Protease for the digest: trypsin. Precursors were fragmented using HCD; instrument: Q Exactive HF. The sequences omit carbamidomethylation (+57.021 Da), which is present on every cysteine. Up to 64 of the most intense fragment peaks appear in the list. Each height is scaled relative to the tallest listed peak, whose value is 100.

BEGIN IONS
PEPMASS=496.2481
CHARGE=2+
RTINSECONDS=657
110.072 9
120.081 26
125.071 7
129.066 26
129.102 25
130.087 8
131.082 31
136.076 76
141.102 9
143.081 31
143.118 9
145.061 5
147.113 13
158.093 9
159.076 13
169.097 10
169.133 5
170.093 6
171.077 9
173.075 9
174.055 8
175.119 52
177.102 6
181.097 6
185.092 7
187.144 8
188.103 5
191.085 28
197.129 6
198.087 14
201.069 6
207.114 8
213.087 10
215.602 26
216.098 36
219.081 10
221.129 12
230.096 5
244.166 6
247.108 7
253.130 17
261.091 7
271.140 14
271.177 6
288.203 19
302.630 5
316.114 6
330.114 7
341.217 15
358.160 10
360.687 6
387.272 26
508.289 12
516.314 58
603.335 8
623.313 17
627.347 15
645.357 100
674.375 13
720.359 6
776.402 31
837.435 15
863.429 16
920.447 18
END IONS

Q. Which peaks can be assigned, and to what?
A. 175.119 y1+; 288.203 y2+; 387.272 y3+; 516.314 y4+; 645.357 y5+; 776.402 y6+; 863.429 y7+; 920.447 y8+; 129.066 b2+; 216.098 b3+; 158.093 y1-NH3+; 271.177 y2-NH3+; 627.347 y5-H2O+; 198.087 b3-H2O+; 188.103 a3+; 145.061 internal GS; 191.085 internal SM-CO; 201.069 internal SM-H2O; 219.081 internal SM; 261.091 internal ME; 358.160 internal EEV

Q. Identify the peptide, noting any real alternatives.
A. AGSMEEVLR [very high, 99%]

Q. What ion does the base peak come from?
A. m/z 645.357 corresponds to y5+, i.e. the last 5 residues (EEVLR), charge 1+.

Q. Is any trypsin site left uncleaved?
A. The peptide contains none.